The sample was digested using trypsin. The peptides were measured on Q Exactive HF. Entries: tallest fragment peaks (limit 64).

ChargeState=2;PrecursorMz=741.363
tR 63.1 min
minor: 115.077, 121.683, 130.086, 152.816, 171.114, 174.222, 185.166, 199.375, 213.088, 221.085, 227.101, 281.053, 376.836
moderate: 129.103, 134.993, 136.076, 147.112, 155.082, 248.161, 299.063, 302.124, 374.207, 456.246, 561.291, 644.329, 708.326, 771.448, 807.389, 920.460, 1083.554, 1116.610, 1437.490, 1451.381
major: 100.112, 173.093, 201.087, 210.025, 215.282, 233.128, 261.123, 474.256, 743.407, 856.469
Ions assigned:
ion	m/z
y1+	147.112
y2+	248.161
y4+	474.256
y5+	561.291
y6+	708.326
y7+	807.389
y8+	920.460
y9+	1083.554
b2+	201.087
y1-H2O+	129.103
y1-NH3+	130.086
y4-H2O+	456.246
y6-CH4SO+	644.329
a2+	173.093
int. PYI	374.207
imm. Y	136.076
Interpretation: AETPYIVM(ox)SPETK, firm
Bond coverage: 9 of 12 | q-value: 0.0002 | Neutral mass: 1480.711 Da